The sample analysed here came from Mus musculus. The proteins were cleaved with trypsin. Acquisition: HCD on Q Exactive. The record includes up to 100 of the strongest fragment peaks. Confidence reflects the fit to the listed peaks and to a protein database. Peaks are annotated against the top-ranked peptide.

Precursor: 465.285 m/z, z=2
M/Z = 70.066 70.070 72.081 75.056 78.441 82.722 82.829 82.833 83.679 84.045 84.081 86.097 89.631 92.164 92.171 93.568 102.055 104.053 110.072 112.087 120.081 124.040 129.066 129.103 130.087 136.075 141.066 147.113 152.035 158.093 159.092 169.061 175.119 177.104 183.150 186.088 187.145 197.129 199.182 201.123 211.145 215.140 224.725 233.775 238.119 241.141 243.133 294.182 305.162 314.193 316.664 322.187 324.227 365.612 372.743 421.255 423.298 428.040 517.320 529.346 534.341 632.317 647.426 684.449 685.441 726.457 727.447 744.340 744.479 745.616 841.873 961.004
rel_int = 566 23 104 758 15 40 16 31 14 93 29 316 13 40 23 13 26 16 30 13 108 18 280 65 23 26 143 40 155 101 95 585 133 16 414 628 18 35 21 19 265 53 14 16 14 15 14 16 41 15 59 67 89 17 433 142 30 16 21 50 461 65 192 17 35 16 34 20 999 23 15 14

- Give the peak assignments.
  70.066 -> immonium P | 72.081 -> immonium V | 84.045 -> immonium Q-NH3 | 86.097 -> immonium L/I | 112.087 -> immonium R-NH3 | 120.081 -> immonium F | 158.093 -> a2 | 169.061 -> b2-NH3 | 175.119 -> y1 | 183.150 -> internal-PL-CO | 186.088 -> b2 | 211.145 -> internal-PL | 305.162 -> y2-NH3 | 322.187 -> y2 | 324.227 -> internal-PLL | 372.743 -> y6++ | 421.255 -> y3 | 423.298 -> internal-PLLV | 534.341 -> y4 | 647.426 -> y5 | 727.447 -> y6-NH3 | 744.479 -> y6

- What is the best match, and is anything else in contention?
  {"GQPLLVFR": 0.99}

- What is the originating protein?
  D-3-phosphoglycerate dehydrogenase (Phgdh, Q61753), residues 462 to 469.

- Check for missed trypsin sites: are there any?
  The peptide contains none.